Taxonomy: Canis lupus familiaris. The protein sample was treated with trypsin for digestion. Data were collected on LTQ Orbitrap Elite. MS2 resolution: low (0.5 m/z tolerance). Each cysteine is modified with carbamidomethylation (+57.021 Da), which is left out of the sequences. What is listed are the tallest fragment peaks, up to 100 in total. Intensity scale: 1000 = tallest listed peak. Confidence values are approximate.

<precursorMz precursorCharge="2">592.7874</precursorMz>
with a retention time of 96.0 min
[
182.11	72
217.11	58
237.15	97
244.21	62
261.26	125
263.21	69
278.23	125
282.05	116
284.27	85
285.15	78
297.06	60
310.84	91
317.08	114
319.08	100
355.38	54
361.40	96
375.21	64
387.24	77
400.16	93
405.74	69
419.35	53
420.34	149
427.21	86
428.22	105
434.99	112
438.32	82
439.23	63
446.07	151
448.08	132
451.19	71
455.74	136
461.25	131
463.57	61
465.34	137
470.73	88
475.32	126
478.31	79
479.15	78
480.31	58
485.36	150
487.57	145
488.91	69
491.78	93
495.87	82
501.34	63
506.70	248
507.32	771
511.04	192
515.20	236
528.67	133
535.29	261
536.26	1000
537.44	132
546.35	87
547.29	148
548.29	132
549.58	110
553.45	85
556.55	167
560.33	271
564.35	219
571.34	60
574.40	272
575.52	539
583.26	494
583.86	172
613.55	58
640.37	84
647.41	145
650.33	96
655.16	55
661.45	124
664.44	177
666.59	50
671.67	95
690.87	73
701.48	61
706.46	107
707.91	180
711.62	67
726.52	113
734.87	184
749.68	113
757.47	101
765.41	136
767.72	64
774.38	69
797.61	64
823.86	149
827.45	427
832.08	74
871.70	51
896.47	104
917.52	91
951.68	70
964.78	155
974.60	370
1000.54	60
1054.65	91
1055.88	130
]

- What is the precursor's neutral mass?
  Mass (neutral) 1183.560 Da, computed as (m/z − 1.00728) × 2.

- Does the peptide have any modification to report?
  No modifications to list.

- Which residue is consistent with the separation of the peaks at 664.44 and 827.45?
  The match is tyrosine (Y): gap 163.01, residue mass 163.06.

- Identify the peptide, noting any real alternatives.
  IPFYEDICK - 0.99

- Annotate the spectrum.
  536.26 (y8++); 827.45 (y6); 974.60 (y7); 535.29 (y4); 664.44 (y5); 583.86 (precursor-H2O++); 420.34 (y3); 647.41 (y5-NH3); 765.41 (b6); 650.33 (b5)

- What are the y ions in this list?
  y3, y4, y5, y6, y7 and y8.

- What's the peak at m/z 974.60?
  Peak at m/z 974.60, assigned y7: the last 7 residues (FYEDICK), charge 1+.